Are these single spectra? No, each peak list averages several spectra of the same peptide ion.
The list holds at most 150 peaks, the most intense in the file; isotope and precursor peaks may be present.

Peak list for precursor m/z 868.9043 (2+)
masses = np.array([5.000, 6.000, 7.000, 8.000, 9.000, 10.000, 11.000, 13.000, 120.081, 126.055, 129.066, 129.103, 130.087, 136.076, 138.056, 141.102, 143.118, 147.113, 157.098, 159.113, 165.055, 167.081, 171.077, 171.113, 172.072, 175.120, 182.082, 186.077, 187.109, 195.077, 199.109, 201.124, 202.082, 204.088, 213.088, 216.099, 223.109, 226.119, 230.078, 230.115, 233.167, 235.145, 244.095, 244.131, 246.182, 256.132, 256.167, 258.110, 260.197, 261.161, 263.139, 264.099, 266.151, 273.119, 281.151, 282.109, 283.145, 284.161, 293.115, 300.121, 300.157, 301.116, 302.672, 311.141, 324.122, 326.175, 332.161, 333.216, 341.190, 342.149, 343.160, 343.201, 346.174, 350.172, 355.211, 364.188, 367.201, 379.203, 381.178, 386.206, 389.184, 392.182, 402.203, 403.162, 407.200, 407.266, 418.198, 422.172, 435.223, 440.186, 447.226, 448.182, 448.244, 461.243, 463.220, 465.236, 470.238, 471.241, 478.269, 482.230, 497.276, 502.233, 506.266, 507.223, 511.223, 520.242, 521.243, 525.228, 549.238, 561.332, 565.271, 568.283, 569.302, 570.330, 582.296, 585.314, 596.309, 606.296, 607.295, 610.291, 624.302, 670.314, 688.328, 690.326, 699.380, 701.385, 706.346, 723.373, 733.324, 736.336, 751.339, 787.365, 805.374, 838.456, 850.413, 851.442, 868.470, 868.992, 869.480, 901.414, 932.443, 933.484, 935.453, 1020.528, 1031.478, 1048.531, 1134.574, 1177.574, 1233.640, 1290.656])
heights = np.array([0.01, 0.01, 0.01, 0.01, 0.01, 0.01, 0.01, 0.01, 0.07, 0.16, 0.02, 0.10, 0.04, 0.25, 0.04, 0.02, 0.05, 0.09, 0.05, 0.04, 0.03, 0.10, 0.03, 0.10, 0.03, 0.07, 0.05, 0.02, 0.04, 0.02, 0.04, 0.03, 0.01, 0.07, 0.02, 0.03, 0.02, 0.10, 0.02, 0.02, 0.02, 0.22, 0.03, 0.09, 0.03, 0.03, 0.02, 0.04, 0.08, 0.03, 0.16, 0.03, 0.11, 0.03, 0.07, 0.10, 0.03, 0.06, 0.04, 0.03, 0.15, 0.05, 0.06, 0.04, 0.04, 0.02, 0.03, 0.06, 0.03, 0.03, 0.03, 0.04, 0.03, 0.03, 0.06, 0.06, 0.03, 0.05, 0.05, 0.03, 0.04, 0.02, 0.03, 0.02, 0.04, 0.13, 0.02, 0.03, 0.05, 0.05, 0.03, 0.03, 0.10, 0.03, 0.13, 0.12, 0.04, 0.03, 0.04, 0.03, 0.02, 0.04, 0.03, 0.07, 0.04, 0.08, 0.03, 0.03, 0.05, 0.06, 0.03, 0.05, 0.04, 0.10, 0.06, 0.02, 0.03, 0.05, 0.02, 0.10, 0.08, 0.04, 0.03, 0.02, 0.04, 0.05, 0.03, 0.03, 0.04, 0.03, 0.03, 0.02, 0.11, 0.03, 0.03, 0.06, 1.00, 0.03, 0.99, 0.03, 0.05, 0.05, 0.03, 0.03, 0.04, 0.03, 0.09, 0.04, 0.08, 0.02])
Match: YVTSSPAPEPQDPSVY [0.90]
Modifications: none; Formula: C78H113N17O28; Backbone bonds with an ion: 7 of 15
Identified fragments:
136.076,imm. Y
182.082,y1
235.145,a2
256.132,int(SPA)
263.139,b2
266.151,int(PAP)
281.151,y2
282.109,int(DPS-H2O)
284.161,int(PSV)
300.121,int(DPS)
343.160,int(SSPA)
346.174,b3-H2O
350.172,y3-H2O
364.188,b3
447.226,y4-H2O
465.236,y4
520.242,b5-H2O
521.243,b5-H2O 13C
525.228,int(PQDPS)
624.302,int(PQDPSV)
688.328,b7-H2O
706.346,b7
787.365,y7-H2O
805.374,y7
932.443,b9
1031.478,y9

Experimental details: organism=Escherichia coli. Tandem mass spectra were obtained by HCD.